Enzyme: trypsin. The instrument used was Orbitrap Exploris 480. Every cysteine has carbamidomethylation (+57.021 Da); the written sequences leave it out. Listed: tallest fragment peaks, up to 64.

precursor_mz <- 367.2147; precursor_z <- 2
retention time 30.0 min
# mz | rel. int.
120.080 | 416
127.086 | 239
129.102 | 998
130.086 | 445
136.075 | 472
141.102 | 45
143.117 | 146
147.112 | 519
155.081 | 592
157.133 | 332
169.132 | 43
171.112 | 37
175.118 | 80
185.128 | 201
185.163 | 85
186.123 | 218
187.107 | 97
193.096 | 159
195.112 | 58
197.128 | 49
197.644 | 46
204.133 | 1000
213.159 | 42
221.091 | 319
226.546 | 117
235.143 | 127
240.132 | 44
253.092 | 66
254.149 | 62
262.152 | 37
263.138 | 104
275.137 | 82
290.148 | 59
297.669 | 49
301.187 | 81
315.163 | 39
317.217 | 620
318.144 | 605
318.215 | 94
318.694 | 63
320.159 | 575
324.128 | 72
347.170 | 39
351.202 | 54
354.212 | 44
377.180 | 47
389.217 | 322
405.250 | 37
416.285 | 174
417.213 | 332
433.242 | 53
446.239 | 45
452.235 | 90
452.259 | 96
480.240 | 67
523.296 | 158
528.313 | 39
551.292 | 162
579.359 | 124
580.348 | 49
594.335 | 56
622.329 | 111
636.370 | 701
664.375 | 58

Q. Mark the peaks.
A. {"147.112": "y1 +K", "204.133": "y2 +G", "317.217": "y3 +I", "416.285": "y4 +V", "636.370": "y6 +GY", "155.081": "b2 +PG", "318.144": "b3 +Y", "417.213": "b4 +V", "129.102": "y1-H2O", "130.086": "y1-NH3", "186.123": "y2-H2O", "187.107": "y2-NH3", "127.086": "a2", "290.148": "a3", "389.217": "a4", "143.117": "int(IG-CO)", "171.112": "int(IG)", "185.163": "int(VI-CO)", "193.096": "int(GY-CO)", "213.159": "int(VI)", "221.091": "int(GY)", "235.143": "int(YV-CO)", "263.138": "int(YV)", "320.159": "int(GYV)", "433.242": "int(GYVI)", "136.075": "immonium Y"}

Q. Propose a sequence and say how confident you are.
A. PGYVIGK
How sure: secure, 99%

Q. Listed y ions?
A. y1, y2, y3, y4 and y6.

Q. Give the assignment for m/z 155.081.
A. What appears at m/z 155.081 is b2, namely the first 2 residues (PG), charge 1+.